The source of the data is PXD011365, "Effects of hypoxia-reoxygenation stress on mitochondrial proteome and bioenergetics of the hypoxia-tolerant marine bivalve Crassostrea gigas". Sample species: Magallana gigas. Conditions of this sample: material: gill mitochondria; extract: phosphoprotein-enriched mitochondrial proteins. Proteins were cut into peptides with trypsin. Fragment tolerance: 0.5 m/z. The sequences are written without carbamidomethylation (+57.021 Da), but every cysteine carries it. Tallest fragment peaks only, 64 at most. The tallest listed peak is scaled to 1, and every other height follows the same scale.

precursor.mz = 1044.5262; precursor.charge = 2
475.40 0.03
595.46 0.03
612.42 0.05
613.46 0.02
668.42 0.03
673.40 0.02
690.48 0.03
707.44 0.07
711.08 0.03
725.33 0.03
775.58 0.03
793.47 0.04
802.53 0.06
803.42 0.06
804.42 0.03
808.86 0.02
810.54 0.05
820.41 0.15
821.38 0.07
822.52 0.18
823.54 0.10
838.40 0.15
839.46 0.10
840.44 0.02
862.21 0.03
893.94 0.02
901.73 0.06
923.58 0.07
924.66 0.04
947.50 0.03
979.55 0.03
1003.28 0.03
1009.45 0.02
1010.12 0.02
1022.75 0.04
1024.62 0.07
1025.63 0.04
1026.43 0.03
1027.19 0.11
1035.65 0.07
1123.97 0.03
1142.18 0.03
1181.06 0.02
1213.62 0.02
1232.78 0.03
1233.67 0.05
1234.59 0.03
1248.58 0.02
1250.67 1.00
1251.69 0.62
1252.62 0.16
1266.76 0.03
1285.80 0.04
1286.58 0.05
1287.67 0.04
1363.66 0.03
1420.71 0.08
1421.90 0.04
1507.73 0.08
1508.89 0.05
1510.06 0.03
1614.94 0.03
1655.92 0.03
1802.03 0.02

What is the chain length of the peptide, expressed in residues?
19 residues in total.

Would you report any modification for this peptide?
Negative.

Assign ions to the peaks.
475.40 = y4 | 612.42 = y5 | 822.52 = y7 | 923.58 = y8 | 1024.62 = y9 | 1250.67 = y11 | 1420.71 = y13 | 711.08 = y13^2+ | 1507.73 = y14 | 1802.03 = y16 | 668.42 = b6 | 725.33 = b7 | 838.40 = b8 | 1266.76 = b12 | 1363.66 = b13 | 1233.67 = y11-17 | 820.41 = b8-18 | 1248.58 = b12-18 | 810.54 = a8 | 1035.65 = p-18^2+ | 613.46 = y5 M+1 | 823.54 = y7 M+1 | 839.46 = b8 M+1 | 924.66 = y8 M+1 | 1025.63 = y9 M+1 | 1234.59 = y11-17 M+1 | 1251.69 = y11 M+1 | 1421.90 = y13 M+1 | 1508.89 = y14 M+1

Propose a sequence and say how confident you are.
TGQFFSGIPETTPIHSVNR
Estimated confidence: 99%